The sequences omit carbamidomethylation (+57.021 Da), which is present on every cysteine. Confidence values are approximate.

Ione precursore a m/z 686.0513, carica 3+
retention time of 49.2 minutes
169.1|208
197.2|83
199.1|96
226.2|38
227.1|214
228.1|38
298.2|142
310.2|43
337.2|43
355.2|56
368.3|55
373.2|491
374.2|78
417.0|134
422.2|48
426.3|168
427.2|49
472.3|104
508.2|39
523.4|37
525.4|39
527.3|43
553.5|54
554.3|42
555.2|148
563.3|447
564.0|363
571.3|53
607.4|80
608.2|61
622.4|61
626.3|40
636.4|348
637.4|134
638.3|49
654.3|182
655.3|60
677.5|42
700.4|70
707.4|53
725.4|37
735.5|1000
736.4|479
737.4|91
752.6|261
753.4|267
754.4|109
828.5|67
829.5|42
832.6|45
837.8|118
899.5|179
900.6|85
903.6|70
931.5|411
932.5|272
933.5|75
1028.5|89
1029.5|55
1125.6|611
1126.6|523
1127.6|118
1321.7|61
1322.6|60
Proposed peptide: KPEAPIVPVPEAQEVVPEK (confident, 99%)
Mods: none
Mass error: +3.3 ppm
Matched intensity: 65%
Source protein: Isoform 12 of Titin (TTN, Q8WZ42-12)
Taxon: Homo sapiens
Observed mass: 2055.132 Da
Order taken from the database: K1-P2, E3-A4, P17-K19
Fragment annotation:
* 226.2 = b(2)
* 337.2 = b(3)-18
* 368.3 = b(7)^2+
* 373.2 = y(3)
* 374.2 = y(3) 13C
* 417.0 = b(8)^2+
* 426.3 = b(4)
* 427.2 = b(4) 13C
* 472.3 = y(4)
* 523.4 = b(5)
* 563.3 = y(10)^2+
* 571.3 = y(5)
* 636.4 = b(6)
* 637.4 = b(6) 13C
* 700.4 = y(6)
* 707.4 = a(7)
* 735.5 = b(7)
* 736.4 = b(7) 13C
* 828.5 = y(7)
* 829.5 = y(7) 13C
* 832.6 = b(8)
* 899.5 = y(8)
* 900.6 = y(8) 13C
* 931.5 = b(9)
* 932.5 = b(9) 13C
* 1028.5 = y(9)
* 1029.5 = y(9) 13C
* 1125.6 = y(10)
* 1126.6 = y(10) 13C
* 1321.7 = y(12)
* 1322.6 = y(12) 13C

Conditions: Taxon: Homo sapiens. The sample: material: skeletal muscle biopsy; clinical group: healthy (no neuromuscular disorder); extract: whole tissue protein lysate, tryptic digest. The digest was prepared with trypsin. Note that the data were acquired on Orbitrap Fusion Lumos with HCD fragmentation. Expect fragment mass errors of up to 0.5 m/z.